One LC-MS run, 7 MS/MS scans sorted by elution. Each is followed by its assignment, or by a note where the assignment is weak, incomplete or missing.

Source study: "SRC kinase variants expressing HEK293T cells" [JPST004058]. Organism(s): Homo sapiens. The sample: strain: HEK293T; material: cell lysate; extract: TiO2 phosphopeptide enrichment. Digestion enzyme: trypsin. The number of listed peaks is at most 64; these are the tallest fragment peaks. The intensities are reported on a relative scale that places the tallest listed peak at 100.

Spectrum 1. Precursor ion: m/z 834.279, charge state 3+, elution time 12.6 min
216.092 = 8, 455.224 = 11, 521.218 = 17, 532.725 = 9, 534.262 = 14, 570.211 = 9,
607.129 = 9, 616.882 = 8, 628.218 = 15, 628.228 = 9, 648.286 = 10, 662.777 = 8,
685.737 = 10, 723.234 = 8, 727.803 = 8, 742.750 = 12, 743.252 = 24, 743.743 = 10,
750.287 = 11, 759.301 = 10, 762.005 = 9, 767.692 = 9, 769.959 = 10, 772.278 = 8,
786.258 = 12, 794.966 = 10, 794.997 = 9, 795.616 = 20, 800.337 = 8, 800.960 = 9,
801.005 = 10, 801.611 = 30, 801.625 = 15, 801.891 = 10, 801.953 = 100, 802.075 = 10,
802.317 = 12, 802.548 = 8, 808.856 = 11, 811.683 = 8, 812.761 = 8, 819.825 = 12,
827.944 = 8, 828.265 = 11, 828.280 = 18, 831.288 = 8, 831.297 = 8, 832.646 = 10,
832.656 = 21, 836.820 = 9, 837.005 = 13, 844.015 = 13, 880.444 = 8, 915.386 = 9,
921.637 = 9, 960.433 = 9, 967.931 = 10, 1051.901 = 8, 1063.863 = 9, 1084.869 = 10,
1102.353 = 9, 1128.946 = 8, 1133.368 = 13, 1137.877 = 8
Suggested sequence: GFEEEHKDS(ph)DDDSS(ph)DDEQEK - long shot or GFEEEHKDS(ph)DDDS(ph)SDDEQEK - long shot
The site of the modification is ambiguous.
Fragment annotation under the best match:
y5	648.29
y17^3	723.23
b9^2	570.21
b12^2	742.75
b13^2	786.26
b9-98^2	521.22
precursor-98^3	801.63
precursor-18^3	828.28

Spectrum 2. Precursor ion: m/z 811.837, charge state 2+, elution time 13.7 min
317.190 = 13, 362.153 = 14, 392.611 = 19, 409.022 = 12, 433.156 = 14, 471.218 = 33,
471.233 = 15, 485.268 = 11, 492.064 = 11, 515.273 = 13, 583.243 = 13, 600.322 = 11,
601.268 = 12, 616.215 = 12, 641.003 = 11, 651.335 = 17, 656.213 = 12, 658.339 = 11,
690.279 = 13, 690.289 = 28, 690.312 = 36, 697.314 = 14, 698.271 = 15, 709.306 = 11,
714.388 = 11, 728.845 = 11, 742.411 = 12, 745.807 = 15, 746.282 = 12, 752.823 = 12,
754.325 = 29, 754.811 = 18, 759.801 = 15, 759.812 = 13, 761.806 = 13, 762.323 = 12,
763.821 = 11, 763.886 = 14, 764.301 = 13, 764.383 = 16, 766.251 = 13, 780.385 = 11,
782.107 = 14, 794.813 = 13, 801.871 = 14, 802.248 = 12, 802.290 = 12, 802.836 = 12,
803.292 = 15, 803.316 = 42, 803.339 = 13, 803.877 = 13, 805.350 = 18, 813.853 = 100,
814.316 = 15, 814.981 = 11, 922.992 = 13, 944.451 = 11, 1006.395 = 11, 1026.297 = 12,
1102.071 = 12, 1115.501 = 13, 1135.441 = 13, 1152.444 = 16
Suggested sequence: DQNIEY(ph)EHQNPR - very likely
Backbone bonds with an ion: 5 of 11 | From protein: Zinc finger protein 440 (ZNF440, Q8IYI8) | Residues: 49-60
Fragment annotation:
y5	651.34
y6	780.39
y8	1152.44
y10^2	690.29
y11^2	754.33
b4	471.22
y7-17	1006.40
y8-17	1135.44
y11-17^2	745.81
b5-17	583.24
precursor-18^2	802.84
precursor-17^2	803.32
precursor-18^2 M+1	803.34

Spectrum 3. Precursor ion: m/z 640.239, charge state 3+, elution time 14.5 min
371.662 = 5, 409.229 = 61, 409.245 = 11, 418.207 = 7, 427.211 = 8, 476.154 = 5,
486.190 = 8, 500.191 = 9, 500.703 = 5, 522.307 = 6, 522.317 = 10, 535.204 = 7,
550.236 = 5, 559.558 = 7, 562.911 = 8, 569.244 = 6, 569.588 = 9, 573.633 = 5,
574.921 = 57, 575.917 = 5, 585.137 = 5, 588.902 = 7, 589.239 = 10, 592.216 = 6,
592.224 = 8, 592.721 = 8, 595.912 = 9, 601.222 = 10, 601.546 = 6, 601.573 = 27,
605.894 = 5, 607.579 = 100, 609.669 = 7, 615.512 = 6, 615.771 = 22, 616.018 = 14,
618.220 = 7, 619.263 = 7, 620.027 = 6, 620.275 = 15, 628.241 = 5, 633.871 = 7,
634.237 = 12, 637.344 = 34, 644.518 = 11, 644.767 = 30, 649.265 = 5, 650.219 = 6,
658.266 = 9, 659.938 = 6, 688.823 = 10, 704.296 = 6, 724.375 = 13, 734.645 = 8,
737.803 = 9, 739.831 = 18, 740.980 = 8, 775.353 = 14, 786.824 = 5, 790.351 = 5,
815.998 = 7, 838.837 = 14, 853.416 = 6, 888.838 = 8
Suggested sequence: GSSDGRGS(ph)DS(ph)ESDLPHR - toss-up or GSS(ph)DGRGS(ph)DSESDLPHR - long shot or GSS(ph)DGRGSDS(ph)ESDLPHR - long shot
The site of the modification is ambiguous.
From protein: LIM and calponin homology domains-containing protein 1 (LIMCH1, Q9UPQ0) | Residues: 224-240
Fragment annotation under the best match:
y3	409.23
y4	522.32
y5	637.34
y6	724.38
y7	853.42
y7^2	427.21
y15^3	592.22
y7-18^2	418.21
y13-98^2	737.80
y15-98^2	838.84
b13-98^2	650.22
precursor-98^3	607.58
precursor-18^3	634.24

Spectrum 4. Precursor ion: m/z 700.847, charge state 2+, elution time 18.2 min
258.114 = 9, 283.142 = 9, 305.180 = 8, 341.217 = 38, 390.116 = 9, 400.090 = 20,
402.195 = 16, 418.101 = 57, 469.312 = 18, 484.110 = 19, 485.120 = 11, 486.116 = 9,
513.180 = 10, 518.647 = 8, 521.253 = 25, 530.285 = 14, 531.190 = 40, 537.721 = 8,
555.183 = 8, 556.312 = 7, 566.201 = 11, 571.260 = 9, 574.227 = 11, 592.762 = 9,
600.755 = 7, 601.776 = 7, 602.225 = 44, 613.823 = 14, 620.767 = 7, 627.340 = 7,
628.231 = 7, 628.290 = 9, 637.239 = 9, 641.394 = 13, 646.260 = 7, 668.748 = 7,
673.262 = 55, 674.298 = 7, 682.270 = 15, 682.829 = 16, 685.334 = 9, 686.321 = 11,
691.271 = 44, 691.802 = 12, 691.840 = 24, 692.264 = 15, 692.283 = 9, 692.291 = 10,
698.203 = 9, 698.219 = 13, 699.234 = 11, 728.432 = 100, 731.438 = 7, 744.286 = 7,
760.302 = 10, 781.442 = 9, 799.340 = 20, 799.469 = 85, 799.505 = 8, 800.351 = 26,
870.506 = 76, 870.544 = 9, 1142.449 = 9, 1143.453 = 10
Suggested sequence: SSY(ph)IAASTAKPPK - near certain
Backbone bonds with an ion: 8 of 12 | From protein: tRNA (guanine(27)-N(2))-dimethyltransferase (TRMT1L, Q7Z2T5) | Residues: 214-226
Fragment annotation:
y3	341.22
y4	469.31
y6	641.39
y7	728.43
y8	799.47
y9	870.51
y11^2	613.82
b3	418.10
b4	531.19
b5	602.23
b6	673.26
b7	760.30
y8-18	781.44
b3-18	400.09
b4-18	513.18
a5	574.23
precursor-18^2	691.84

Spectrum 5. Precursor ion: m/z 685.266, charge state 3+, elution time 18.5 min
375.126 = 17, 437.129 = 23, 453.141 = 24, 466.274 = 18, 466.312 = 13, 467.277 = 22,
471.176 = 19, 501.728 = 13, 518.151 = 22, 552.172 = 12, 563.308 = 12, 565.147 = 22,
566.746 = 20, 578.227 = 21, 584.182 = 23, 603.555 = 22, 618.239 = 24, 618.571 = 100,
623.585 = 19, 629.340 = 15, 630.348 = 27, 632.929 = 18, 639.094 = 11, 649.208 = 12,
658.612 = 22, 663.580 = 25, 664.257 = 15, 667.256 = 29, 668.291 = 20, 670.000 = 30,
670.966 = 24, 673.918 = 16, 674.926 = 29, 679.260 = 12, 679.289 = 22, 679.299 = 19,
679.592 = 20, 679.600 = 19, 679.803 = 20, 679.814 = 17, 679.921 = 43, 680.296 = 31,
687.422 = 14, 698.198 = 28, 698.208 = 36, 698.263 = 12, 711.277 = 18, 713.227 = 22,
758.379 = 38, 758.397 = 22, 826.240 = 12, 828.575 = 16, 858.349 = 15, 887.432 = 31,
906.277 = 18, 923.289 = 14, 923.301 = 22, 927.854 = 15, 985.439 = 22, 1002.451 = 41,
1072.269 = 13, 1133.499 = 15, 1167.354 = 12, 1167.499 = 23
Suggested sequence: SNHY(ph)DPEEDEEYYRK - very likely or S(ph)NHYDPEEDEEYYRK - long shot
The site of the modification is ambiguous.
Backbone bonds with an ion: 8 of 14 | From protein: Tight junction protein 1 (TJP1, Q07157) | Residues: 1343-1357
Fragment annotation under the best match:
y3	466.27
y4	629.34
y5	758.38
y6	887.43
y7	1002.45
y7^2	501.73
y10^2	679.30
y13^3	618.24
b7	923.29
b9	1167.35
b9^2	584.18
b11^2	713.23
y7-17	985.44
b4-17	565.15
b7-17	906.28
b7-18^2	453.14
b8-17^2	518.15
precursor-18^3	679.26
precursor-17^3	679.59
y10^2 M+1	679.80

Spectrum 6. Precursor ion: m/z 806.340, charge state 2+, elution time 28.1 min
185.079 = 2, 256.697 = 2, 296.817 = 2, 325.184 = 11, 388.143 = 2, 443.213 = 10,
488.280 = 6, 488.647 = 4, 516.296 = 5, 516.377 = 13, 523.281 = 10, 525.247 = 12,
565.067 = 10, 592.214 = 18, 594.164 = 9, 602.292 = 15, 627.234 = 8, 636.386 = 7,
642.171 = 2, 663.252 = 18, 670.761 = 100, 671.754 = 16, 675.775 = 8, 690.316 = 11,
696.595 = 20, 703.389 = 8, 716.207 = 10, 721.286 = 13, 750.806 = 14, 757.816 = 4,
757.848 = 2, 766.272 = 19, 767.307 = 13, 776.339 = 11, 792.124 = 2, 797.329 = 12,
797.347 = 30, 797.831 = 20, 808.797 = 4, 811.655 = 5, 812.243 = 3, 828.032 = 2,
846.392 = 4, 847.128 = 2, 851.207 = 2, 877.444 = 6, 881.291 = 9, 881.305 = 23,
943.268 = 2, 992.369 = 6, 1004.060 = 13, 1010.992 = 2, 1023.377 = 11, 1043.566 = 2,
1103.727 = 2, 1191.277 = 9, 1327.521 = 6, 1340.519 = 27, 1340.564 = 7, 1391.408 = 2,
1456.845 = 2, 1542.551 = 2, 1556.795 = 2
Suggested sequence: LGTPFSQDSSY(ph)SSR - very likely
Backbone bonds with an ion: 5 of 13 | From protein: Histone-lysine N-methyltransferase SETD1B (SETD1B, Q9UPS6) | Residues: 279-292
Fragment annotation:
y4	592.21
y6	766.27
y7	881.31
y11	1340.52
y11^2	670.76
y12^2	721.29
precursor-18^2	797.33
precursor-17^2	797.83

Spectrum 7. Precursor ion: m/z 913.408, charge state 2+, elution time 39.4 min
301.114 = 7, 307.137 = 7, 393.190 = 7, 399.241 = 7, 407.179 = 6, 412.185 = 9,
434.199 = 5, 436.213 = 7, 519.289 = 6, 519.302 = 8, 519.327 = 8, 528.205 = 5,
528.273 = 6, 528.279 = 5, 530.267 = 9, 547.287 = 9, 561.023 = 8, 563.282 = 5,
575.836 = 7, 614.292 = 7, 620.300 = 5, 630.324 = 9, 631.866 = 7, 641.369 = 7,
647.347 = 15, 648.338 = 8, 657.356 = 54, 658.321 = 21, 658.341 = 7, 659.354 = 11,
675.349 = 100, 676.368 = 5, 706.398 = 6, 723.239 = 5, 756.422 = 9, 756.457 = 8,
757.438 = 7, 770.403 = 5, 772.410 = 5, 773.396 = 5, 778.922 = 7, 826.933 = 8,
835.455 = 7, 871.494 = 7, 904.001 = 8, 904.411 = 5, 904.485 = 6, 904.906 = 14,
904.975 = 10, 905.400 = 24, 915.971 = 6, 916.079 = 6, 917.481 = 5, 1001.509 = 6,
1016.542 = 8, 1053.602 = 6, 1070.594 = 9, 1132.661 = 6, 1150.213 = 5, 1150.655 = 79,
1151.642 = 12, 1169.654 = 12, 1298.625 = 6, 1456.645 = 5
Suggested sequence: KNEGVIEFVSYS(ph)DMK - toss-up or KNEGVIEFVSY(ph)SDMK - long shot or KNEGVIEFVS(ph)YSDMK - long shot
The site of the modification is ambiguous.
From protein: Serine/arginine-rich splicing factor 4 (SRSF4, Q08170) | Residues: 140-154
Fragment annotation under the best match:
y5	723.24
b5	528.28
b6	641.37
b7	770.40
b8	917.48
b9	1016.54
b4-17	412.19
precursor-18^2	904.41
precursor-17^2	904.91
precursor-17^2 M+1	905.40